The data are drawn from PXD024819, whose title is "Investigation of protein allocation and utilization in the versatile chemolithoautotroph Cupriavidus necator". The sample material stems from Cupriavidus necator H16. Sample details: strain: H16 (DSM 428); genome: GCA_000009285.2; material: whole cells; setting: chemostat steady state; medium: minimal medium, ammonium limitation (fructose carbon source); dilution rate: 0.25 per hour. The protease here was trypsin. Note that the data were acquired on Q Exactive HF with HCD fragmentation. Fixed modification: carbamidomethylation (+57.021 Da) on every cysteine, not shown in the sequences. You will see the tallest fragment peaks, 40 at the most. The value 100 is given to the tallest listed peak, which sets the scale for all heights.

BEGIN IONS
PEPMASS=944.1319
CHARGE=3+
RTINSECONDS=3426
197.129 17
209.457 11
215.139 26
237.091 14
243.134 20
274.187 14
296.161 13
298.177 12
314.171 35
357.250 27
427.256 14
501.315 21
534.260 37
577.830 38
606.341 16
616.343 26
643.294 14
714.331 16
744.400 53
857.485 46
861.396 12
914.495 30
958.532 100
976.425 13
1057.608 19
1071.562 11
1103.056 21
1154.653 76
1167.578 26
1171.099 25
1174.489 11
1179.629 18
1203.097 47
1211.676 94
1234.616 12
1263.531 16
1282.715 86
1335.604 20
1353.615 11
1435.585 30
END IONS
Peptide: LN[Deamidated]EADVAFDDTAN[Deamidated]GIAGPVTLQDQVVR
Probability correct: 0.90
Elemental formula: C121H192N32O46
Monoisotopic mass: 2829.3668 Da
Explained intensity: 66%
Backbone bonds with an ion: 16 of 26
Species: Cupriavidus necator
Precursor neutral mass: 2829.374 Da
Order not shown by the fragments: L1-V6, D10-A12, N13-G14, Q24-V25, V26-R27
Marked peaks: 274.187: y2 | 501.315: y4 | 616.343: y5 | 744.400: y6 | 857.485: y7 | 958.532: y8 | 1057.608: y9 | 1154.653: y10 | 577.830: y10++ | 1211.676: y11 | 606.341: y11++ | 1282.715: y12 | 643.294: b6 | 714.331: b7 | 861.396: b8 | 976.425: b9 | 1263.531: b12 | 1435.585: b14 | 1174.489: b11-H2O | 197.129: int(PV) | 215.139: int(TL) | 298.177: int(PVT)